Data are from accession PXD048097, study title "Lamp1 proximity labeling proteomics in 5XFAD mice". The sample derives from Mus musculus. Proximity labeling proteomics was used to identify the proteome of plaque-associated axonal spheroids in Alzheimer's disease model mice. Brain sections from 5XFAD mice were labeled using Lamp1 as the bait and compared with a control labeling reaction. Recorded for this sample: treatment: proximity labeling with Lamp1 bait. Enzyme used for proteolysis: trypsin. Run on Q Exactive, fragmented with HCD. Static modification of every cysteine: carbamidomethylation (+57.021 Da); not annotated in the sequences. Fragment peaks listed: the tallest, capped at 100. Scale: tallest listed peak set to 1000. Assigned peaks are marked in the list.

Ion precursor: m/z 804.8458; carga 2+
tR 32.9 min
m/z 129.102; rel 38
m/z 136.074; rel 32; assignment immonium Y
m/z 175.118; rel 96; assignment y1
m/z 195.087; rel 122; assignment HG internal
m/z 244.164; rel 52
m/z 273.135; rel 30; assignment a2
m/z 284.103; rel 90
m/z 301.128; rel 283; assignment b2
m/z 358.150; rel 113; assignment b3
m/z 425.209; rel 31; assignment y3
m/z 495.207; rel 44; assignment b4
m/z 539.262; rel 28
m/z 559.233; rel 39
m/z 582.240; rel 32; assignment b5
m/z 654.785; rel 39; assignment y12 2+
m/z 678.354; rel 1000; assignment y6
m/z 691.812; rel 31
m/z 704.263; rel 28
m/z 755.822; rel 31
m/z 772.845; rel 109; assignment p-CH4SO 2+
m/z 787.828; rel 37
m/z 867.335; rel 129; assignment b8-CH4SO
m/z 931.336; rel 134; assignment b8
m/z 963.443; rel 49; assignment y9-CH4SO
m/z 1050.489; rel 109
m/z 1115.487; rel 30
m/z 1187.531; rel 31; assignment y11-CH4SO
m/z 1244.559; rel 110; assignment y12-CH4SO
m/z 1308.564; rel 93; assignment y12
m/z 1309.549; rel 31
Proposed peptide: YHGHSM[Oxidation]SDPGVSYR, almost certain
Chemical formula: C68H97N21O23S; Error: -1.0 ppm; Matched intensity: 82%; Bond coverage: 7 of 13; Taxon: Mus musculus